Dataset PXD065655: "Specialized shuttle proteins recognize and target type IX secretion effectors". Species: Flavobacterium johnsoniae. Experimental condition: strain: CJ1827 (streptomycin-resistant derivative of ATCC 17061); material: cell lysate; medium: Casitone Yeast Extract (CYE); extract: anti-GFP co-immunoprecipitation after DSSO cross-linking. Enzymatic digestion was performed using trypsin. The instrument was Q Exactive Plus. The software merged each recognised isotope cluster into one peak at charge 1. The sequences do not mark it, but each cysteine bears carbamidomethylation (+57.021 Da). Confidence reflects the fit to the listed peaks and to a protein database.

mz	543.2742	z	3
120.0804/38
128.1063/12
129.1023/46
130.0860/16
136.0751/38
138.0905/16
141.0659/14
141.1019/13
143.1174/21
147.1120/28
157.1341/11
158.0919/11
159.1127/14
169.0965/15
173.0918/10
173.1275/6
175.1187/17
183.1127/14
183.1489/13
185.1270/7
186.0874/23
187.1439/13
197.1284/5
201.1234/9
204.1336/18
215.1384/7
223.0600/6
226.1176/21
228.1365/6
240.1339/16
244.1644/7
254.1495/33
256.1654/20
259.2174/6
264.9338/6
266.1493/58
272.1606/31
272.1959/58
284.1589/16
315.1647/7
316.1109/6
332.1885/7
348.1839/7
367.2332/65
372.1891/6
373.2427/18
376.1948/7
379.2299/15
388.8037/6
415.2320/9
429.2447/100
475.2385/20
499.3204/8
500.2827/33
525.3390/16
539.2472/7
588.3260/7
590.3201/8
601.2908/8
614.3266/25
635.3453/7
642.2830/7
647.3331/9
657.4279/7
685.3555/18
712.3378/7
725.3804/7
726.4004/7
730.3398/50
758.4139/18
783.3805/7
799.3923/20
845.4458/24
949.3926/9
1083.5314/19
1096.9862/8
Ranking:
1. APLGFDEVNANAPQGK, very high, 99%
Calculated mass: 1626.8002 Da
Precursor error: +0.4 ppm
Share of listed intensity explained: 34%
Bonds covered: 11 of 15
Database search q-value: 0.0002
From protein: Candidate bifunctional acetylxylan esterase/feruloyl esterase Carbohydrate esterase family 1/carbohydrate esterase family 6 (Fjoh_3878, A5FD34)
What each peak is:
y4+	429.2447
b7+	730.3398
y1-H2O+	129.1023
immonium F	120.0804
y5+	500.2827
y1+	147.1120
y6+	614.3266
y8+	799.3923
y7+	685.3555
y2+	204.1336
y1-NH3+	130.0860
b2+	169.0965
a2+	141.1019
internal PLGF	415.2320
b6+	601.2908
b7-H2O+	712.3378
y3+	332.1885
y3-NH3+	315.1647